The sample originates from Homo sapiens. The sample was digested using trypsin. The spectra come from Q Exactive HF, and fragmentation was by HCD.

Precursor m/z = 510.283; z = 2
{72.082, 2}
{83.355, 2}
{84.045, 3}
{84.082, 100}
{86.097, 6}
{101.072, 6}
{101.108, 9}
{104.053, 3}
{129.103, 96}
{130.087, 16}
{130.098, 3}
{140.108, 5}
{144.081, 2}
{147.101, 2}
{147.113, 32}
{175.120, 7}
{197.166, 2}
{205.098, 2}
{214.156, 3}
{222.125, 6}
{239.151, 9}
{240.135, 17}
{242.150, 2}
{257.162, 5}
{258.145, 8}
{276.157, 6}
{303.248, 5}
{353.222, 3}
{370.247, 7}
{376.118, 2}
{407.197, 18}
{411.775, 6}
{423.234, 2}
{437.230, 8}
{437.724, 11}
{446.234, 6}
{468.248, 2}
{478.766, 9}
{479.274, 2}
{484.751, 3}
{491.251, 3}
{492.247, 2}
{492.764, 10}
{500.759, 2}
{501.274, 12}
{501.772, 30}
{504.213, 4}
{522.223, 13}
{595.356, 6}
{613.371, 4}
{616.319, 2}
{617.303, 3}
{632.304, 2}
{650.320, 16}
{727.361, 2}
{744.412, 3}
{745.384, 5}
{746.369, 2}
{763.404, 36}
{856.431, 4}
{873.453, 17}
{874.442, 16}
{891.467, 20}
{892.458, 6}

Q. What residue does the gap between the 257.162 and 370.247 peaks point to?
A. Gap 113.085: leucine or isoleucine (L/I), residue mass 113.084.

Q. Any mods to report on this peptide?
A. Negative.

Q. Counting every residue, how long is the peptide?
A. It contains 8 residues.

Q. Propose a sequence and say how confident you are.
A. KQIKDMEK (high, 99%)

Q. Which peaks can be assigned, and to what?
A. immonium E-18 84.045; immonium K-17 84.082; immonium L/I 86.097; immonium Q 101.072; a1 101.108; immonium M 104.053; y1-18 129.103; y1-17 130.087; y1 147.113; internal QI-28 214.156; b2-18 239.151; b2-17 240.135; internal QI 242.150; b2 257.162; y2-18 258.145; y2 276.157; b3-17 353.222; b3 370.247; internal DME 376.118; y3 407.197; b7^2 437.230; y7-17^2 437.724; y7^2 446.234; prec-18^2 501.274; prec-17^2 501.772; y4-18 504.213; y4 522.223; b5-18 595.356; b5 613.371; y5-18 632.304; y5 650.320; b6 744.412; y6 763.404; b7-17 856.431; b7 873.453; y7-17 874.442; y7 891.467

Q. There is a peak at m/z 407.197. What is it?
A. The signal at m/z 407.197 is annotated y3: the last 3 residues (MEK), charge 1+.

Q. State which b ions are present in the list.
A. b2, b3, b5, b6 and b7.

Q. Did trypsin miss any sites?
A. 2, on the C-terminal side of K1 and K4.

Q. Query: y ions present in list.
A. y1, y2, y3, y4, y5, y6 and y7.